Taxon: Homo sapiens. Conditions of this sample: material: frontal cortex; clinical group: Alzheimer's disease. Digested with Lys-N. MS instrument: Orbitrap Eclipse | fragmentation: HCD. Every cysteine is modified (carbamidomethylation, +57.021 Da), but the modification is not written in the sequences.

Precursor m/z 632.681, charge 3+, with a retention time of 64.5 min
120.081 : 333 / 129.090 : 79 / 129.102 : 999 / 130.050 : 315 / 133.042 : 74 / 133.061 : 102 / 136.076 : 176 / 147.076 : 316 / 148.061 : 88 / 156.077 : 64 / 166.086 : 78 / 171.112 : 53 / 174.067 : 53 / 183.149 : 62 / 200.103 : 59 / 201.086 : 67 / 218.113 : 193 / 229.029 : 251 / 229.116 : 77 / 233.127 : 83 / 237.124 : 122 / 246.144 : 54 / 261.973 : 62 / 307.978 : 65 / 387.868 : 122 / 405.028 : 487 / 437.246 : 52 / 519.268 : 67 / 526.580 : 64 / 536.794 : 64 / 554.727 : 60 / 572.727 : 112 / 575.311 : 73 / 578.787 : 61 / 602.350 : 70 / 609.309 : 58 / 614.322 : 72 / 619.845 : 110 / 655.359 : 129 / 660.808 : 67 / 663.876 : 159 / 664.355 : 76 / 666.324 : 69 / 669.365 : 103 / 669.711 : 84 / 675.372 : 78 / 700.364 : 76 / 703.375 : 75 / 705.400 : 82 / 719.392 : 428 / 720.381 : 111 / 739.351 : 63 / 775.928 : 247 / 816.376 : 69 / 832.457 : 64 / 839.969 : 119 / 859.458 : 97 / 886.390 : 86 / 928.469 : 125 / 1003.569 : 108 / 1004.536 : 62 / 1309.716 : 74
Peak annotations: y1-NH3 (130.050) | y1 (147.076) | y2-H2O (200.103) | y2-NH3 (201.086) | y2 (218.113) | b10 2+ (619.845) | b11 2+ (655.359) | b12 2+ (719.392) | b13 2+ (775.928) | b14 2+ (839.969) | b11 (1309.716)
ID: KENQDIRLLQAQLQAQ
Estimated confidence: 0.90
Modified residues: none; Formula: C80H138N26O27; Theoretical neutral mass: 1895.0225 Da; Share of listed intensity explained: 26%; Bond coverage: 6 of 15; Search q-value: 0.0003; Protein's organism: Homo sapiens